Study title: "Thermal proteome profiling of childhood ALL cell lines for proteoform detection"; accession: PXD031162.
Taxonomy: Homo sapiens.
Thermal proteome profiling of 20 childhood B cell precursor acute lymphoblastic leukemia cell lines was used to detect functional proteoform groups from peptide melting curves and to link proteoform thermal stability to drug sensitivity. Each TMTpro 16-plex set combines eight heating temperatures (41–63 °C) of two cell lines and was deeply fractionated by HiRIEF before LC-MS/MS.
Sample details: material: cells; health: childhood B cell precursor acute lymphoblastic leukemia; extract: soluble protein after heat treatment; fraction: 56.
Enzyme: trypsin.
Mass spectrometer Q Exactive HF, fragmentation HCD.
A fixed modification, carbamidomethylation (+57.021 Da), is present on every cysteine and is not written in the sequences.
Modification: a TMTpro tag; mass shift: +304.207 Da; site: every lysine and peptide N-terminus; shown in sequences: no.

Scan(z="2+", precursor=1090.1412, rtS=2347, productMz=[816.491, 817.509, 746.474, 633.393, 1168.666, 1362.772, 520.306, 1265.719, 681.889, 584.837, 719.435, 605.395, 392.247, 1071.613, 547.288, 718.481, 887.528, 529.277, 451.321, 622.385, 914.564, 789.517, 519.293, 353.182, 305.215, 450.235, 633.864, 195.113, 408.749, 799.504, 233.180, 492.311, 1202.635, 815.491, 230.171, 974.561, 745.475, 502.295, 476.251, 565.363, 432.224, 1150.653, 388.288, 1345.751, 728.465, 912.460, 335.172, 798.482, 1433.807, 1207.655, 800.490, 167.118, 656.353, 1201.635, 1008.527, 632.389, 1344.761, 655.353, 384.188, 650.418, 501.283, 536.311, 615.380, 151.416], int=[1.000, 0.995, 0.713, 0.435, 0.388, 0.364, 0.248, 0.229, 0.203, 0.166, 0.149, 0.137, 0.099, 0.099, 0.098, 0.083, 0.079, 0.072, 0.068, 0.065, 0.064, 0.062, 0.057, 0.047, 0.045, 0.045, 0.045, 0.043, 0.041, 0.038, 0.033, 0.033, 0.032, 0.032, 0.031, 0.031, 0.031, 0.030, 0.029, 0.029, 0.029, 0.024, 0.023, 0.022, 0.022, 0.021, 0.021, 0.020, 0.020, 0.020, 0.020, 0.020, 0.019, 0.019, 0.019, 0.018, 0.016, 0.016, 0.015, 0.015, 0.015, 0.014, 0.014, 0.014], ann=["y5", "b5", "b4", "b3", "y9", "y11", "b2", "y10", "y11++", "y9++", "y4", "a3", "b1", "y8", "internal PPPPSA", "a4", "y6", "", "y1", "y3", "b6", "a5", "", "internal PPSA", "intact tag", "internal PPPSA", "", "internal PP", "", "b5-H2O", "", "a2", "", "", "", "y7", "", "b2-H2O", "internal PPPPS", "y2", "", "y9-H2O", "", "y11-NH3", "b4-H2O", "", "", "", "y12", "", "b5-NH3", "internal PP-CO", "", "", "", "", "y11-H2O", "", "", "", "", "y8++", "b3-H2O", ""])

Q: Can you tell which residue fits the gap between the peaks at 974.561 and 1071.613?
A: gap=97.052; residue=proline (P); residue mass=97.053

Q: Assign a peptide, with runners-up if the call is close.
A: SQLLAPPPPSAPPGNK [99%]

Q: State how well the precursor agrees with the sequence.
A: The theoretical value, m/z 1090.1402, yields a relative error of +0.9 ppm.

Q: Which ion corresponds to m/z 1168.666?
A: The peak at m/z 1168.666 belongs to y9, i.e. the last 9 residues (PPSAPPGNK), charge 1+.

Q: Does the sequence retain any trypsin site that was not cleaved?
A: No.

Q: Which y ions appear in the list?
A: y1, y2, y3, y4, y5, y6, y7, y8, y9, y10, y11 and y12.